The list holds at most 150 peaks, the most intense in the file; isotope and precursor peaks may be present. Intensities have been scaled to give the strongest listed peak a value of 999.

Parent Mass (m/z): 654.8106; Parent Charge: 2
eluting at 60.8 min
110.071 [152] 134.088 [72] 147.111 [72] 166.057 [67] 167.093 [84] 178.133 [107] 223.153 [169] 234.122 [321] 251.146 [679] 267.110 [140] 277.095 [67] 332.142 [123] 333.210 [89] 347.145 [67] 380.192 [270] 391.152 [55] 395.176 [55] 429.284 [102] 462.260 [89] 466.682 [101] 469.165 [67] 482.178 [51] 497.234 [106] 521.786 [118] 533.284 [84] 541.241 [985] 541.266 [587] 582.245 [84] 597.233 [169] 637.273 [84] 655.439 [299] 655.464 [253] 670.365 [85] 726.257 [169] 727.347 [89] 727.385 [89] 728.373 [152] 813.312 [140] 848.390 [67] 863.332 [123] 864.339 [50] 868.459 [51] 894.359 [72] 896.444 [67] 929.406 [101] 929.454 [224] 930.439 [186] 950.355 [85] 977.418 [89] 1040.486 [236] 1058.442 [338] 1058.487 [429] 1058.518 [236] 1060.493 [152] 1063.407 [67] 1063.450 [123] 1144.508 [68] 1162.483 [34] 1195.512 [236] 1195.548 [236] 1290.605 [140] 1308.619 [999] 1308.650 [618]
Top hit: LHESDH(+57.02)AESVK, 85%
Calculated monoisotopic mass: 1307.6106 Da
Error: -3.0 ppm
Bond coverage: 9 of 10
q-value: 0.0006
Protein match: Peptide methionine sulfoxide reductase MsrA/MsrB (msrAB, O25011)
Residues: 78-88
Neutral mass: 1307.607 Da
Residues whose order the peaks leave open: S4-D5
Fragment ions:
| m/z | ion |
|---|---|
| 1308.619 | precursor |
| 251.146 | b_2 |
| 1058.487 | y_9 |
| 380.192 | b_3 |
| 1195.548 | y_10 |
| 223.153 | a_2 |
| 110.071 | Imm-H |
| 1063.450 | b_9 |
| 333.210 | y_3 |
| 462.260 | y_4 |
| 727.385 | y_6 |
| 533.284 | y_5 |
| 582.245 | b_5 |
| 147.111 | y_1 |
| 1144.508 | b_10-H2O |
| 469.165 | internal HESD |

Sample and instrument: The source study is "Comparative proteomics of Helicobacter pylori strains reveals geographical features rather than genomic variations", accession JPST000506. Conditions of this sample: organism: Helicobacter pylori. Protein digestion was performed with trypsin.